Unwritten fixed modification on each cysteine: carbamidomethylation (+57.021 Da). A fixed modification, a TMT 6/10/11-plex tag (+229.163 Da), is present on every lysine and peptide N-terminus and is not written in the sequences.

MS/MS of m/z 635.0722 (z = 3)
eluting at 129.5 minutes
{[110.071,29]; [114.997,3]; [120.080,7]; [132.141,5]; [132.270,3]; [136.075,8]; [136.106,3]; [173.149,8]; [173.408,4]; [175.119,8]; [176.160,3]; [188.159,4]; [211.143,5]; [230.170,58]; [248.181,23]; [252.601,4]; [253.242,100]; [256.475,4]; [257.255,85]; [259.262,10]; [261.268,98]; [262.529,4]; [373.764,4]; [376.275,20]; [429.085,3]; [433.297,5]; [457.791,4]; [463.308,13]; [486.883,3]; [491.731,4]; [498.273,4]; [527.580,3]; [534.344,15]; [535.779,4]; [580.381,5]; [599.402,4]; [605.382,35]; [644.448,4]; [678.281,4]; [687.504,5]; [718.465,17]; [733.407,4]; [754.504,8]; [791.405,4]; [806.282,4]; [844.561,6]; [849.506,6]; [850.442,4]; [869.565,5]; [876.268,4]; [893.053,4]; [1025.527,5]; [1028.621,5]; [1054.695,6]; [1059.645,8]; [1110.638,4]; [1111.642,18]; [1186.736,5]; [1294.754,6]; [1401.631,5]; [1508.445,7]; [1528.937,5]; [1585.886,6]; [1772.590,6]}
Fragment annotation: 230.17 intact tag, 376.28 y1, 463.31 y2, 534.34 y3, 605.38 y4, 644.45 b2, 718.47 y5, 844.56 b4, 849.51 y6, 1054.70 b6, 1059.65 y8
Rank 1: GKLSPLMIAASK, 99%
Modified residues: only the fixed ones
Monoisotopic mass: 1902.1945 Da
Error: +0.2 ppm
Bond coverage: 8 of 11
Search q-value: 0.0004
Observed mass: 1902.195 Da

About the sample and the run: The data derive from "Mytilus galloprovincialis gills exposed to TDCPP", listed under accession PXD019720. Biological source: Mytilus galloprovincialis. Recorded for this sample: run type: fraction series; material: gills; mixed conditions: control, solvent control (acetone) and TDCPP 10 µg/L at 7 and 28 days; extract: high pH reversed-phase peptide fraction; fraction: fraction 8. Proteolysis was carried out with trypsin. Spectra from LTQ Orbitrap Elite.